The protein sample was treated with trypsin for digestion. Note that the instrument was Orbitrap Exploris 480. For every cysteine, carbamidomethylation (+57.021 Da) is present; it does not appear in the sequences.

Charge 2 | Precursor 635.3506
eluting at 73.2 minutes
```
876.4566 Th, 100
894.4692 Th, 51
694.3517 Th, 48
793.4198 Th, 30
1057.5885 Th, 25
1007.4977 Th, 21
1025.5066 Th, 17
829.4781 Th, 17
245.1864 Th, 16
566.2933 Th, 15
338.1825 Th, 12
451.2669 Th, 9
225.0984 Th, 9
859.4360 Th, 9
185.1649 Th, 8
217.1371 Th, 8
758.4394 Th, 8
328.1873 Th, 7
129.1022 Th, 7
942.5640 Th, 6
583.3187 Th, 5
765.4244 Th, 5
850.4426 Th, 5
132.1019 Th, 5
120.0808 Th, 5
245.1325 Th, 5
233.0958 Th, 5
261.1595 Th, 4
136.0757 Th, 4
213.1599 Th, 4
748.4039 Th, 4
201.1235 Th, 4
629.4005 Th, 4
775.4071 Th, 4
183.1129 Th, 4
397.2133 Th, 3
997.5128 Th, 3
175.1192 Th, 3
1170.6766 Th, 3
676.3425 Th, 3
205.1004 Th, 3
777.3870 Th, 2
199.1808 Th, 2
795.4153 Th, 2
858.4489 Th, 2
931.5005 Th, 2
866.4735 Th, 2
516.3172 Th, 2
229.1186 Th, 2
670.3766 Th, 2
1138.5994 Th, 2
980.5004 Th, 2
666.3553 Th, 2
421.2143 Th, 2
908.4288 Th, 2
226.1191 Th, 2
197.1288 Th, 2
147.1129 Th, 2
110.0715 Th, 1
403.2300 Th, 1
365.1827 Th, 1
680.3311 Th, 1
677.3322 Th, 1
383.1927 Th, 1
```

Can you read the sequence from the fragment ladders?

A neutral mass of 1268.687 Da follows from the precursor at m/z 635.3506 with charge 2+.

From a start of one proton (1.007), the b ions read from the N-terminal end:
b2 225.0984: +224.0911 = possibly H + S
b3 338.1825: +113.0841 = L/I
b4 451.2669: +113.0844 = L/I
b5 566.2933: +115.0264 = D
b6 694.3517: +128.0584 = Q
b7 793.4198: +99.0681 = V
b8 894.4692: +101.0494 = T
b9 1025.5066: +131.0374 = M
b10 1138.5994: +113.0928 = L/I
Step from the final b ion to the whole peptide (MH+ - H2O): 113.08 = L/I

Together the steps give <224.0911>LLDQVTMLL, with each open stretch written as its mass. L is written for L/I.

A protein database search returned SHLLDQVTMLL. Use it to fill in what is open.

224.0911: SH, 224.091 by calculation
Whole peptide: calculated 1268.680 Da, measured 1268.687.

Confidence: probable, 90%
Interpreted peaks: immonium H (110.0715); y1 (132.1019); int(VT-18) (183.1129); int(VT) (201.1235); int(TM-28) (205.1004); int(ML-28) (217.1371); b2 (225.0984); int(LD) (229.1186); int(TM) (233.0958); int(ML) (245.1325); y2 (245.1864); b3 (338.1825); b7(2+) (397.2133); b4 (451.2669); b5 (566.2933); y10-17(2+) (583.3187); a6 (666.3553); b6-18 (676.3425); b6-17 (677.3322); b6 (694.3517); a7 (765.4244); b7-18 (775.4071); b7 (793.4198); a8 (866.4735); b8-18 (876.4566); b8 (894.4692); a9 (997.5128); b9-18 (1007.4977); b9 (1025.5066); b10 (1138.5994)